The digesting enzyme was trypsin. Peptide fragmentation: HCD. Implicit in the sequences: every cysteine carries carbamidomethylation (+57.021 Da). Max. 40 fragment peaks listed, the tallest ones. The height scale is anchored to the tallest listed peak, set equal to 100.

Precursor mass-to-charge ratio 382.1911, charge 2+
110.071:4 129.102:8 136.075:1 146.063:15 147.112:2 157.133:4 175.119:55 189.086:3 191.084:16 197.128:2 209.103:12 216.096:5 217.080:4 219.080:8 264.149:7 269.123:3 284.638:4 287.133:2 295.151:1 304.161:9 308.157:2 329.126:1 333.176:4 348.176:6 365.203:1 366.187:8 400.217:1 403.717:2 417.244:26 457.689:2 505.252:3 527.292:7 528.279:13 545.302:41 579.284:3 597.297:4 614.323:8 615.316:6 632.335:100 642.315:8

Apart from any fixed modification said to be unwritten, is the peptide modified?
No, there is none to report.

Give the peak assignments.
175.119  y1
304.161  y2
417.244  y3
545.302  y4
632.335  y5
219.080  b2
287.133  y2-NH3
400.217  y3-NH3
527.292  y4-H2O
528.279  y4-NH3
264.149  y4-H2O++
614.323  y5-H2O
308.157  y5-NH3++
329.126  b3-H2O
191.084  a2
216.096  SQ internal

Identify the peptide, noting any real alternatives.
{"MSQLER": 0.99}